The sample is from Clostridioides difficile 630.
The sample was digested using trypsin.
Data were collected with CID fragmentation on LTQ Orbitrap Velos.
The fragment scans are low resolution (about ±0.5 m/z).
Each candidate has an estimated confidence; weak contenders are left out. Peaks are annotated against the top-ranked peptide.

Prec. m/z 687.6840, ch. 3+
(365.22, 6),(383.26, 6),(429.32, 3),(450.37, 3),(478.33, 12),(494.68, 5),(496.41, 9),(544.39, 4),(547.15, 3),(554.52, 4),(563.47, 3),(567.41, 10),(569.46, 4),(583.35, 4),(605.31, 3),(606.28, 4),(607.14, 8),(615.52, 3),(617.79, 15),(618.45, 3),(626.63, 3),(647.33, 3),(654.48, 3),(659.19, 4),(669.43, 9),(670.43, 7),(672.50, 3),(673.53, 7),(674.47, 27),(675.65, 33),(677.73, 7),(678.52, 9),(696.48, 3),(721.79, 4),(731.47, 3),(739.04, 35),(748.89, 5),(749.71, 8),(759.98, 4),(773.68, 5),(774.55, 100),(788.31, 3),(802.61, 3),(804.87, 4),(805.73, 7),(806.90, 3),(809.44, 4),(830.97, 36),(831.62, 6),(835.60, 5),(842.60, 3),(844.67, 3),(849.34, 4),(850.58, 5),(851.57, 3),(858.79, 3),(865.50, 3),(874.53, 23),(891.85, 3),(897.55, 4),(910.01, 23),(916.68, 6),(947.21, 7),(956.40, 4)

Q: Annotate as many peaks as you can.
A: 617.79 = y11 2+; 674.47 = y12 2+ +I; 739.04 = y13 2+ +E; 774.55 = y14 2+ +A; 830.97 = y15 2+ +L; 910.01 = y17 2+ +AS; 496.41 = b5-H2O; 567.41 = b6-H2O; 678.52 = b13-H2O 2+; 874.53 = y8 or y16 2+

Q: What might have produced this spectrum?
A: ELASLAEIFVNDAFGTAHR
Confidence: firm, 99%

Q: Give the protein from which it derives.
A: Phosphoglycerate kinase (pgk, Q181T8), residues 138 to 156.

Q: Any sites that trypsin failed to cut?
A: None were missed.

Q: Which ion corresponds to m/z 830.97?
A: The ion observed at m/z 830.97 is y15 2+. It represents the last 15 residues (LAEIFVNDAFGTAHR), charge 2+.